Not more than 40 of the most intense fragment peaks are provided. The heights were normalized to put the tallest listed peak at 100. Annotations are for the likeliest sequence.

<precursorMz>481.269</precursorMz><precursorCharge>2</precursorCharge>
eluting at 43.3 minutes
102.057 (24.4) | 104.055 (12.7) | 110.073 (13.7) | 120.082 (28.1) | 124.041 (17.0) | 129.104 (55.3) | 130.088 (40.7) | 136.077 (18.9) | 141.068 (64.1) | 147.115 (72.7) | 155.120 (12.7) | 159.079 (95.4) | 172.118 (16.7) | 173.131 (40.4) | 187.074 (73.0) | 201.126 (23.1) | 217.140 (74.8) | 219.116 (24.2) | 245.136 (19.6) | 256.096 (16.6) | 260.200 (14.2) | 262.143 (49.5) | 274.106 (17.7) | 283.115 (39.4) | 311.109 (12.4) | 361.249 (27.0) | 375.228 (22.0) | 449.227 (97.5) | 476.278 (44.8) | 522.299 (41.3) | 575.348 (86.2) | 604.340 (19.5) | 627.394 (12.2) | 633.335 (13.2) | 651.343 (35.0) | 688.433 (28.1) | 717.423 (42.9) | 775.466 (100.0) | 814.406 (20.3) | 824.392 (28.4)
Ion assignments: E immonium = 102.057, y1-H2O = 129.104, y1-NH3 = 130.088, y1 = 147.115, a2 = 159.079, int. SL-CO = 173.131, b2 = 187.074, int. SL = 201.126, b3-H2O = 256.096, y2 = 260.200, b3 = 274.106, y3 = 361.249, y4 = 476.278, y5 = 575.348, y6 = 688.433, y7 = 775.466
Peptide candidates:
1) GESLVDTLK - 99%
Modifications: none
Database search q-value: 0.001
Neutral mass: 960.523 Da
Stretches of unproven order: G1-E2
Looks chimeric with: M(+15.99)YEFLDK (2+), giving y2 = 262.143, b2 = 311.109, y3 = 375.228, y4 = 522.299, y5 = 651.343, y6 = 814.406

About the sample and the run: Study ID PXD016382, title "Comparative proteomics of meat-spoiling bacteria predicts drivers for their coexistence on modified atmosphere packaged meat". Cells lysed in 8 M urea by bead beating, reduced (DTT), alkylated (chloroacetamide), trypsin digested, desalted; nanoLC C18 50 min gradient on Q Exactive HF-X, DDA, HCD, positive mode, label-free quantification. Recorded for this sample: material: bacterial cells; medium: meat simulation medium; time: exponential growth phase. The proteins had been digested by trypsin. MS instrument: Q Exactive HF-X | fragmentation: HCD.